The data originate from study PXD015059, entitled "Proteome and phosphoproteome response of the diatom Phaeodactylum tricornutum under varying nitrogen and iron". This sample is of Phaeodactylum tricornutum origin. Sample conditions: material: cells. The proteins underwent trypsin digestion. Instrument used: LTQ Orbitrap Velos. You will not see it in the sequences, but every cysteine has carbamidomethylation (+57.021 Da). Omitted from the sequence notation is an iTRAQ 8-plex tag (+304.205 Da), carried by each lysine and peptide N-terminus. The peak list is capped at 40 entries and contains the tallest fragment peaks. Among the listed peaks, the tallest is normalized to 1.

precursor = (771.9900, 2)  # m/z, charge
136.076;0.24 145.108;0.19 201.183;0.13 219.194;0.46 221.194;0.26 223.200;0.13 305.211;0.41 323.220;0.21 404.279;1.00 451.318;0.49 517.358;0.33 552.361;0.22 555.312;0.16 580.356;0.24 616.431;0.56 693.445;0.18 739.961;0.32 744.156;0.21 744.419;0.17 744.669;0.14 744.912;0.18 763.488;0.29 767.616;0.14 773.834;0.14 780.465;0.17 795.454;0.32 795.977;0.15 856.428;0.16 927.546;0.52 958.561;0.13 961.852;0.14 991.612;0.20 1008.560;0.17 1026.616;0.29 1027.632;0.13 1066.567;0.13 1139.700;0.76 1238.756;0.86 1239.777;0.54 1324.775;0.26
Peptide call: VLVFVETK (prob. 99%)
Elemental formula: C59[13C]14H123N15[15N]2O18
Monoisotopic mass: 1541.9642 Da
Mass error: +0.8 ppm
Matched intensity: 45%
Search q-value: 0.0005
From protein: Helicase C-terminal domain-containing protein (PTTT1_LOCUS5046, A0A8J9X348)
Position in protein: 84-91
Species: Phaeodactylum tricornutum
Residues whose order the peaks leave open: V5-E6
Marked peaks: 451.318 y1, 552.361 y2, 780.465 y4, 927.546 y5, 1026.616 y6, 1139.700 y7, 404.279 b1, 517.358 b2, 616.431 b3, 763.488 b4, 991.612 b6, 305.211 cleaved tag